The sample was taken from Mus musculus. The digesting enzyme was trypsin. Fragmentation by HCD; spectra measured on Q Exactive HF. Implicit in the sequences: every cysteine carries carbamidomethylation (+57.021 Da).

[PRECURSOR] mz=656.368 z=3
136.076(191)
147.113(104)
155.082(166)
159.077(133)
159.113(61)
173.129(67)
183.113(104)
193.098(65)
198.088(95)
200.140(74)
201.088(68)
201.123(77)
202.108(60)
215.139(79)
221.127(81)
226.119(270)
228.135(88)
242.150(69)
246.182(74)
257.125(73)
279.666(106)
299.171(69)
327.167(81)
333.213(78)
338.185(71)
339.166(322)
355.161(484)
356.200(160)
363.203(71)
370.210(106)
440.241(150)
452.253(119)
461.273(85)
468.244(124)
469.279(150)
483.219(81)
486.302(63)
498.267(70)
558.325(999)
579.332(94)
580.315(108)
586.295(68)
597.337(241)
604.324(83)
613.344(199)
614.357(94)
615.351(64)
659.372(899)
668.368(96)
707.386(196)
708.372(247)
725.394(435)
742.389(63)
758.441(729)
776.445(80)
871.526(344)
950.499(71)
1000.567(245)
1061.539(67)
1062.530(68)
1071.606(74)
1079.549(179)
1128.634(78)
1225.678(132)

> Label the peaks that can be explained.
mz,ion
147.113,y1 +K
246.182,y2 +V
333.213,y3 +S
461.273,y5 +GA
558.325,y6 +P
279.666,y6^2+
228.135,b2 +QV
469.279,b4 +QL
597.337,b5 +Q
725.394,b6 +Q
1225.678,y13-NH3
613.344,y13-NH3^2+
338.185,b3-H2O
339.166,b3-NH3
452.253,b4-NH3
579.332,b5-H2O
580.315,b5-NH3
707.386,b6-H2O
708.372,b6-NH3
200.140,a2
226.119,int(PGA)
370.210,int(QLQ)
498.267,int(QLQQ)

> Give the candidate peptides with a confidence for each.
QVQLQQSGAELVKPGASVK
Assignment confidence: 99%

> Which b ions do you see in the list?
b2, b4, b5 and b6.

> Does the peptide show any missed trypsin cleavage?
It has none.

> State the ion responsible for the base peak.
Identity of m/z 558.325: y6 - the last 6 residues (PGASVK), charge 1+.